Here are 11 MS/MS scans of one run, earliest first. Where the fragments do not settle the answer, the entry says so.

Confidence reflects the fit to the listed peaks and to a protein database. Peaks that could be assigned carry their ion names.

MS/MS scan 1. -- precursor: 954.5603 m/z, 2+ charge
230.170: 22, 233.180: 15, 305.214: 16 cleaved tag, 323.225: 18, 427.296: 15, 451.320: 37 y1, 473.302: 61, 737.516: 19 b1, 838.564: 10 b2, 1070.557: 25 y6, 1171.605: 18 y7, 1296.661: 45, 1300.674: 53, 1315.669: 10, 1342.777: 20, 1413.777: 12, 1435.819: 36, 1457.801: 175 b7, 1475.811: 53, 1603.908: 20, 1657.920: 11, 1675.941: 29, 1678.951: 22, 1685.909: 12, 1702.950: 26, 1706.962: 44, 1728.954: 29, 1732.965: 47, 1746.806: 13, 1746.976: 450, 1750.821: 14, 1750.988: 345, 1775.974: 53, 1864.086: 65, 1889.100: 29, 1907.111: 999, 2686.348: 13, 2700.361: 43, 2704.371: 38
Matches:
1. (+304.21)-K(+304.21)TPTFHDK(+304.21) and a sodium ion in place of a proton (+21.982 Da), position not fixed by the fragments [tentative]

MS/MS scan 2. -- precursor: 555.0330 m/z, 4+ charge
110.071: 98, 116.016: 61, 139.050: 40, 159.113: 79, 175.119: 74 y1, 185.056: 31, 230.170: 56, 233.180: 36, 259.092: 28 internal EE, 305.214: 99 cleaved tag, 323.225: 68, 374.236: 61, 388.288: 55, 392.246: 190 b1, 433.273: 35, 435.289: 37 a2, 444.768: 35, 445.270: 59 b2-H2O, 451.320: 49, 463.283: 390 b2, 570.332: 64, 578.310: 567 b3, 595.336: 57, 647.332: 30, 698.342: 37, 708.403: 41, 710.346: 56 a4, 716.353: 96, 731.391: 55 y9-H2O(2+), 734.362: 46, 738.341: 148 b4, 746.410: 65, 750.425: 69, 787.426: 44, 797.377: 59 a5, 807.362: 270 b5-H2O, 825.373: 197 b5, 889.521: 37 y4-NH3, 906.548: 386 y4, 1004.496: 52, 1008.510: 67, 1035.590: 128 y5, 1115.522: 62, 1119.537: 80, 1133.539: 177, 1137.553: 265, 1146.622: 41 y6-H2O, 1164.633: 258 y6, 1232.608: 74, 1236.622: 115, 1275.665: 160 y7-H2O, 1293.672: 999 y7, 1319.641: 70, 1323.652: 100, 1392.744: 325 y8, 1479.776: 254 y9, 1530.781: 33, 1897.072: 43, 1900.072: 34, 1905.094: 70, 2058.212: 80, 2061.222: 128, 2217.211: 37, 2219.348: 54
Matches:
1. (+304.21)-SADC(+57.02)SVEEEPW(+15.99)K(+304.21)R [tentative]
2. (+304.21)-SADC(+57.02)SVEEEP(+15.99)WK(+304.21)R [doubtful]

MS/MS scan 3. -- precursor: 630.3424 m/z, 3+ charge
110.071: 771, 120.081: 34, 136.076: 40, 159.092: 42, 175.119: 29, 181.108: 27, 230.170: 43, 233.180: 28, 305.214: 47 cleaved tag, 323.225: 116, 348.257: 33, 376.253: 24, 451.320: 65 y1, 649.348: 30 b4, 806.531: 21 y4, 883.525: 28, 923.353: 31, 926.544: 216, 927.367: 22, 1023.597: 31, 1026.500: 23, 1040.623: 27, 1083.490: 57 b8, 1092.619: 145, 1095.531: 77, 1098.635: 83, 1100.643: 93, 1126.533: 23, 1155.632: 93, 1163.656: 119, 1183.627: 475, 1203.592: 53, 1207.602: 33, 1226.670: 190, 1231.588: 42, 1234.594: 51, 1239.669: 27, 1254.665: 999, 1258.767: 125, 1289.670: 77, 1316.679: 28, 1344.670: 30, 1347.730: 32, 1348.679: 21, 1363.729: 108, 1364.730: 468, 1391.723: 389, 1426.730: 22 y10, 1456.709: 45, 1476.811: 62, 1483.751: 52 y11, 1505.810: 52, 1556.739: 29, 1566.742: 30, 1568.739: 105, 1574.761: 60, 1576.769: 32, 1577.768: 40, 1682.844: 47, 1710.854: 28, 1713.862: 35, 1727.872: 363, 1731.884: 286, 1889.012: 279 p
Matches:
1. (+304.21)-TGGEAPEDLLEK(+304.21), carrying a sodium ion in place of a proton (+21.982 Da) at an undetermined site [doubtful]

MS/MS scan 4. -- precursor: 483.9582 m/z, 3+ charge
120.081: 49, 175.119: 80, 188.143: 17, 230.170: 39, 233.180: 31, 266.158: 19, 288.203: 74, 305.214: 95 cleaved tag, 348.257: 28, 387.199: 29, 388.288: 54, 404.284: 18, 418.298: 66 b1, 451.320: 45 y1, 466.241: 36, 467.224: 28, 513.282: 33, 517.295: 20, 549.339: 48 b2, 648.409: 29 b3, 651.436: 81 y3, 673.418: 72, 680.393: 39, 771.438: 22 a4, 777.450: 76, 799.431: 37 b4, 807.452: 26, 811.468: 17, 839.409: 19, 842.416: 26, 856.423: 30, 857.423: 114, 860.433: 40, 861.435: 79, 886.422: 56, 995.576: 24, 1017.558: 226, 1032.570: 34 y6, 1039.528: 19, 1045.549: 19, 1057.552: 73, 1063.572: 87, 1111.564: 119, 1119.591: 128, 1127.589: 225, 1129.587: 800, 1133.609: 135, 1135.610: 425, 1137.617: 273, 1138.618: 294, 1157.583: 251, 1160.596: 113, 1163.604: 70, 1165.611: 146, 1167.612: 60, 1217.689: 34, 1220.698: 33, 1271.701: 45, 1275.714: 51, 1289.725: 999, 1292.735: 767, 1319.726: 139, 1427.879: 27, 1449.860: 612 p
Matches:
1. (+304.21)-LMVELSK(+304.21) with a sodium ion in place of a proton (+21.982 Da); the site is not settled [tentative]

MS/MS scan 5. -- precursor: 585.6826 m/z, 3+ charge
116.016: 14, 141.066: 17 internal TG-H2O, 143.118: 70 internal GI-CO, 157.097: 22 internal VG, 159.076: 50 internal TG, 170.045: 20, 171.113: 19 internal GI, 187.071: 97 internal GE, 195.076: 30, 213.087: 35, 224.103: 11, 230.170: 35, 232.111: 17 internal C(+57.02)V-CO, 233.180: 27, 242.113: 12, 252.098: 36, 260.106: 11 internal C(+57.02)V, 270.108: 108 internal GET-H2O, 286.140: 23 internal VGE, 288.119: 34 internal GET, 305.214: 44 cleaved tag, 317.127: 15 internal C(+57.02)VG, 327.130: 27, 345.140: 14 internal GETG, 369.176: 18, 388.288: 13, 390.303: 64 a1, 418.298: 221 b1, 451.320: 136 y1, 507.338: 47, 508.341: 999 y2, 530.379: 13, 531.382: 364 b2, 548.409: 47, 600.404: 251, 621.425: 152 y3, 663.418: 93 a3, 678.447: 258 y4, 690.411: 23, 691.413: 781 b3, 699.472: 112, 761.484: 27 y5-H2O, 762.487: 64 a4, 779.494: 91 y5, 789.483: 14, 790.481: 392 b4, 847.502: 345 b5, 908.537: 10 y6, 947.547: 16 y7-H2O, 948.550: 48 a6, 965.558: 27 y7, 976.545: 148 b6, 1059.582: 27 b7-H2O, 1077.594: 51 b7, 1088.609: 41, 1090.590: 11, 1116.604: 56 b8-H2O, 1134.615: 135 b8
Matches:
1. (+304.21)-ILC(+57.02)VGETGIGK(+304.21) [tentative]
2. (+304.21)-ILC(+57.02)VGETGLGK(+304.21) [tentative]

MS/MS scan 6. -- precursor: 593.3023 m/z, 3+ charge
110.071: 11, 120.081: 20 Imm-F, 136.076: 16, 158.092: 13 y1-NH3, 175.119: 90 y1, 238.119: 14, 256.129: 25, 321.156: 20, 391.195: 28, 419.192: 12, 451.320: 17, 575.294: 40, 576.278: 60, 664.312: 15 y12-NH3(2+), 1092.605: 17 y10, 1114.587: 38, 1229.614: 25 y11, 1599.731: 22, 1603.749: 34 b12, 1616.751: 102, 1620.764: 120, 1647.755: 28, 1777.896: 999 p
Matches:
1. (+304.21)-EDDSLTIFGVAER + a sodium ion in place of a proton (+21.982 Da) (site open) [tentative]

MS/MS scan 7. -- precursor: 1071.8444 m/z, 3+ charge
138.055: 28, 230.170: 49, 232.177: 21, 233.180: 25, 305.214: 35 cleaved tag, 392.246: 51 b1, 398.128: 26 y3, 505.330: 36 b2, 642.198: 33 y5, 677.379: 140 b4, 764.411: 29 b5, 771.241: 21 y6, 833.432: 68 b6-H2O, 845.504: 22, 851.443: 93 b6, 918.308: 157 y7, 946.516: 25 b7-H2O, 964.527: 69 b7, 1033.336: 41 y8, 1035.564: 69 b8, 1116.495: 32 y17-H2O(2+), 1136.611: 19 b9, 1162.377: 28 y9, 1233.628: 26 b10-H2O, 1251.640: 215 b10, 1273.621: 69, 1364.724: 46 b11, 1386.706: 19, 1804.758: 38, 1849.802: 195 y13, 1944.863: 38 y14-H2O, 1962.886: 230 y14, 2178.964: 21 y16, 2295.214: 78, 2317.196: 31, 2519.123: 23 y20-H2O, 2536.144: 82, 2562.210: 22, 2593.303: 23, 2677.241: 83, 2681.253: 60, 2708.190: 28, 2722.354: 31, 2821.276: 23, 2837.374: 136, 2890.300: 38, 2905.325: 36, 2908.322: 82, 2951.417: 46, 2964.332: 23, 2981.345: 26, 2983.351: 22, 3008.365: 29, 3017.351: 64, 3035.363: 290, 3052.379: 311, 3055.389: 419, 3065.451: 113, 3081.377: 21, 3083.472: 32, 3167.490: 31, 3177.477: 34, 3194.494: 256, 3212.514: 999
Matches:
1. (+304.21)-SLGDSSLATDLPSAK(+304.21)EDFEEDNNE and a sodium ion in place of a proton (+21.982 Da), position not fixed by the fragments [fairly confident]

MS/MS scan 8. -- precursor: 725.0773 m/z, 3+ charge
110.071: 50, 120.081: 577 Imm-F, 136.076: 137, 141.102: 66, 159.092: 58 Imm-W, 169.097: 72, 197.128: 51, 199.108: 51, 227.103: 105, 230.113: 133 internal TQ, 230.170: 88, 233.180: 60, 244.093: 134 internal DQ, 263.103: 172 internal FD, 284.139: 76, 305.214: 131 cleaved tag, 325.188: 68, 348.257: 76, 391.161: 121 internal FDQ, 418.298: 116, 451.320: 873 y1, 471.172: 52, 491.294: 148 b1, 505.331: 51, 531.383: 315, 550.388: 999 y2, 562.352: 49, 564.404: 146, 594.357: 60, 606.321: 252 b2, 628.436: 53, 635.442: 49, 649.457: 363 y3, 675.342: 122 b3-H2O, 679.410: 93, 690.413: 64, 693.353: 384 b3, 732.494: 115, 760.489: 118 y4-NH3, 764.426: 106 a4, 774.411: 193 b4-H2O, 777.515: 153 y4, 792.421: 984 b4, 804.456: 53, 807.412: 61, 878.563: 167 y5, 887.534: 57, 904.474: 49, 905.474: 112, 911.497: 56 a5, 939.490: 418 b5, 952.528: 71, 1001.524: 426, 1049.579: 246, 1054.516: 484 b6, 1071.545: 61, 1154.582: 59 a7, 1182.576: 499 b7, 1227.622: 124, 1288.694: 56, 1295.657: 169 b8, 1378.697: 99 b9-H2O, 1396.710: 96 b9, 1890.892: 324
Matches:
1. (+304.21)-WN(+0.98)SVFDQLTQVVK(+304.21) [confident]

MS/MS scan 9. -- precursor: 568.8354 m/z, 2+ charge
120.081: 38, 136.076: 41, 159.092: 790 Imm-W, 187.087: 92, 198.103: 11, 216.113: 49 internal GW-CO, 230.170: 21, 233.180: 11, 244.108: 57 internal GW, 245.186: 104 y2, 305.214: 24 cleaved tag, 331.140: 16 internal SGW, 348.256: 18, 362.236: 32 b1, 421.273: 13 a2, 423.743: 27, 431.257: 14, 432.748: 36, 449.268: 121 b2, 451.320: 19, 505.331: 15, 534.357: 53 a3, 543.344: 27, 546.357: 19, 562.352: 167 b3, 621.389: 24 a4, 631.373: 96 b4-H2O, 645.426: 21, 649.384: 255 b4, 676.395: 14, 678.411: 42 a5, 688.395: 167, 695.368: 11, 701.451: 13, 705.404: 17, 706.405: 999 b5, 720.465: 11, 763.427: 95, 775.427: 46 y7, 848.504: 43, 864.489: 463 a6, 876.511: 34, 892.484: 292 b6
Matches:
1. (+304.21)-GSLSGWIL [confident]

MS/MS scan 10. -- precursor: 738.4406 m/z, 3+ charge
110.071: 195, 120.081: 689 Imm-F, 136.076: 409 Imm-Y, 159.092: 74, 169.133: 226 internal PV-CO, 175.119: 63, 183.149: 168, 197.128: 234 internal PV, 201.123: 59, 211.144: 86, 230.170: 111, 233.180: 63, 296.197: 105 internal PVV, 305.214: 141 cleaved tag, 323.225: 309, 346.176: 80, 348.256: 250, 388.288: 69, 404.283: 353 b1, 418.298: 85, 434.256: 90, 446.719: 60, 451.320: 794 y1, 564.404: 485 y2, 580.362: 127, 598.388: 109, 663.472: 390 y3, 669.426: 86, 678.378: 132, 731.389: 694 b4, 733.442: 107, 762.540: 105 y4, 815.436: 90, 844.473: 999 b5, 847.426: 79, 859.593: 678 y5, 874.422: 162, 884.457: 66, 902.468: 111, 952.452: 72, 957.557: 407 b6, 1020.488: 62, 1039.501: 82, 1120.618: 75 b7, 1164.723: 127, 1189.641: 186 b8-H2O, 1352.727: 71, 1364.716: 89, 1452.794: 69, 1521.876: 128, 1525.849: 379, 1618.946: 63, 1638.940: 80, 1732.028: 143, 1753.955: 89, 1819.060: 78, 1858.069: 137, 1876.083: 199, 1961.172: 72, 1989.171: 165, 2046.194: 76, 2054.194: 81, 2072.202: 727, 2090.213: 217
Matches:
1. (+304.21)-VPDDLLYSFPVVIK(+304.21) [confident]

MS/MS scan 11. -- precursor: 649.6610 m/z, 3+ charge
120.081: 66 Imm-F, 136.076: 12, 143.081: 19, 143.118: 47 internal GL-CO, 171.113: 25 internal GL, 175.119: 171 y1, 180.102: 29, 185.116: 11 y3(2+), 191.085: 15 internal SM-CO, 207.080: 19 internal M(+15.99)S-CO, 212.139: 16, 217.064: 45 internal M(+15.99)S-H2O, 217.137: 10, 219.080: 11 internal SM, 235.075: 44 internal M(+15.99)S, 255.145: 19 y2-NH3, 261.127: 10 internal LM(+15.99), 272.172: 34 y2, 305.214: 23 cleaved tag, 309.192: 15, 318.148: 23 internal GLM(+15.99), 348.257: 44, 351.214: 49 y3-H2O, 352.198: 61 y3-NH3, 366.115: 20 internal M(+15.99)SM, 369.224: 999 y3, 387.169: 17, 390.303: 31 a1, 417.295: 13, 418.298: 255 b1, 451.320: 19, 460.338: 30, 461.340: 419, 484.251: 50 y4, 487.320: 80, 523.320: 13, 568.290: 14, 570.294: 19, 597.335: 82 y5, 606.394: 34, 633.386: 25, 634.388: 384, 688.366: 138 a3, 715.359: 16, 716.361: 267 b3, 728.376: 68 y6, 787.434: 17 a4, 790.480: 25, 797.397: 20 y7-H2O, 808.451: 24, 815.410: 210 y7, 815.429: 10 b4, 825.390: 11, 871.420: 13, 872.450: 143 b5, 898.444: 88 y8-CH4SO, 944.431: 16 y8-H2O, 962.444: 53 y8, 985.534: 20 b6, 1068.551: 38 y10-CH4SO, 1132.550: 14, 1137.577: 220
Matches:
1. (+304.21)-LC(+47.98)FVGLM(+15.99)SMIDPPR [fairly confident]

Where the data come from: Organism of origin: Rattus norvegicus. Sample conditions: material: hippocampus; time: aged (70 weeks old at start); tmt mix: ethanol gavage and water gavage rats; fraction: 14. Proteins were subjected to digestion with trypsin. Instrument of acquisition: Q Exactive HF.